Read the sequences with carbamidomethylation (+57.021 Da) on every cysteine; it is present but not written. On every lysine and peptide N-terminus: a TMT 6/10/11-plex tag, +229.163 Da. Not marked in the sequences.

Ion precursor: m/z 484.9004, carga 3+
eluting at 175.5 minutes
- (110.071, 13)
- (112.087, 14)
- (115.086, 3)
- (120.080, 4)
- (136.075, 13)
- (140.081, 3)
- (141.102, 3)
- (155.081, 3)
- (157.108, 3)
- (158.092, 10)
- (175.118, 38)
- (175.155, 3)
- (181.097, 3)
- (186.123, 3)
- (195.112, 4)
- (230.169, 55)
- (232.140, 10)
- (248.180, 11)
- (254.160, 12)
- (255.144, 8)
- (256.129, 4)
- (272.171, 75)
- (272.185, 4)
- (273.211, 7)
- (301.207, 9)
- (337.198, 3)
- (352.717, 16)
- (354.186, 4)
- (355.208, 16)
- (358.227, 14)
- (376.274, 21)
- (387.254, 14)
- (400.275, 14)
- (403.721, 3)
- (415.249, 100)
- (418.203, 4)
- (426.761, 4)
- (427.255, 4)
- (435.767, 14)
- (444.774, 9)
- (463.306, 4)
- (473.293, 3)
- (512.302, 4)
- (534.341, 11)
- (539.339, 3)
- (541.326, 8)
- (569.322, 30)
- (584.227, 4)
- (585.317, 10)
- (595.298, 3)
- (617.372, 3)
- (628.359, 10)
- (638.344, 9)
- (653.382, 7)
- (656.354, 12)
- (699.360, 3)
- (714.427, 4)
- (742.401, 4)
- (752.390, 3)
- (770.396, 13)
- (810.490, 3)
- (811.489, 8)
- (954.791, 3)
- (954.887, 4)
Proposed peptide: AGGPGSNVMT(+79.97)PR
Certainty: 99%
PTMs: phosphorylation on T10
Elemental formula: C54[13C]4H99N17[15N]O21PS
Calculated monoisotopic mass: 1451.6795 Da
Precursor mass error: -0.1 ppm
Matched intensity: 68%
Backbone bonds with an ion: 10 of 11
From protein: Uncharacterized protein (CHLRE_10g440550v5, A0A2K3DAH4)
Measured neutral mass: 1451.679 Da
Assigned peaks: 175.12 = y1 | 272.17 = y2 | 584.23 = y4 | 301.21 = b1 | 358.23 = b2 | 415.25 = b3 | 512.30 = b4 | 569.32 = b5 | 656.35 = b6 | 770.40 = b7 | 157.11 = y1-H2O | 158.09 = y1-NH3 | 254.16 = y2-H2O | 255.14 = y2-NH3 | 355.21 = y3-H3PO4 | 585.32 = y5-H3PO4 | 699.36 = y6-H3PO4 | 638.34 = b6-H2O | 752.39 = b7-H2O | 273.21 = a1 | 387.25 = a3 | 541.33 = a5 | 628.36 = a6 | 742.40 = a7 | 155.08 = int GP | 112.09 = R-NH3 immonium | 230.17 = cleaved tag

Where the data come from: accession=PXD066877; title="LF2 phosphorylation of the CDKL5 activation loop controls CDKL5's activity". Source organism: Chlamydomonas reinhardtii. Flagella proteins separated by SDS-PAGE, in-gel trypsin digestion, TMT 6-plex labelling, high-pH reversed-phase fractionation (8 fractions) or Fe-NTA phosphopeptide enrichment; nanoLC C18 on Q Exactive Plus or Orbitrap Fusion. Sample conditions: method: TMT 6-plex, Q Exactive Plus. The digesting enzyme was trypsin. Precursor fragmentation: HCD.